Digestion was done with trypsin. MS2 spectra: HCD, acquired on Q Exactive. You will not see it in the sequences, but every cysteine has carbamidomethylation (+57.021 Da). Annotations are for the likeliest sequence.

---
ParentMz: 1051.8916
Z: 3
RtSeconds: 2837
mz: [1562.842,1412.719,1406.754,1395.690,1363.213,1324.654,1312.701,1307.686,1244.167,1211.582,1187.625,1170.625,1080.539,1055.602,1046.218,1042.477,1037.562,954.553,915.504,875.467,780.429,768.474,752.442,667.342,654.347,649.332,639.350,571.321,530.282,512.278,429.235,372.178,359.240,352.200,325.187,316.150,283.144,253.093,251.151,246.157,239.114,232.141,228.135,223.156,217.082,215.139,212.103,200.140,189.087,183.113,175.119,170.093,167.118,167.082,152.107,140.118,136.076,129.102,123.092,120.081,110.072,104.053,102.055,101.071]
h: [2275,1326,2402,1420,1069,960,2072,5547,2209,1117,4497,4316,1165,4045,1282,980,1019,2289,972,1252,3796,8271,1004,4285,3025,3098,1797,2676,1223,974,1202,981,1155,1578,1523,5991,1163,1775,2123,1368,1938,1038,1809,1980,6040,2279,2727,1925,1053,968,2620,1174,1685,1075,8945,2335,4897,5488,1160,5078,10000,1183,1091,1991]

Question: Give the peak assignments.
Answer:
y1 +R: 175.119
y2 +A: 246.157
y3 +I: 359.240
y7: 768.474
y8 +W: 954.553
y9 +T: 1055.602
y10 +D: 1170.625
y11 +H: 1307.686
y11++: 654.347
y12 +V: 1406.754
y14 +GV: 1562.842
y16++ +AK(+68.03): 915.504
y18++ +ML: 1037.562
y21++ +GNE: 1187.625
y22++ +I: 1244.167
y23++ +H: 1312.701
y24++ +T: 1363.213
b2 +SE: 217.082
b3 +V: 316.150
b4 +L: 429.235
b5 +T: 530.282
b6 +H: 667.342
b7 +I: 780.429
b10 +GNE: 1080.539
b11 +M: 1211.582
b12 +L: 1324.654
b13 +A: 1395.690
b5-H2O: 512.278
b6-H2O: 649.332
a2: 189.087
a6: 639.350
prec-NH3+++: 1046.218
internal-LT: 215.139
internal-HI-CO: 223.156
internal-TH: 239.114
internal-HI: 251.151
internal-HD: 253.093
internal-AK(+68.03)G: 325.187
internal-LTH: 352.200
imm. Q: 101.071
imm. E: 102.055
imm. M: 104.053
imm. H: 110.072

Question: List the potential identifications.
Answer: {"SEVLTHIGNEMLAK(+68.03)GVVHDTWPQALIAR": "99%"}

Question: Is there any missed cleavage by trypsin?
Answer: None present.

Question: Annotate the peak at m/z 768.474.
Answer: The peak at m/z 768.474 is y7: the last 7 residues (PQALIAR), charge 1+.

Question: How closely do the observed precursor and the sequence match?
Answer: m/z (calc) = 1051.8886; error = +2.8 ppm.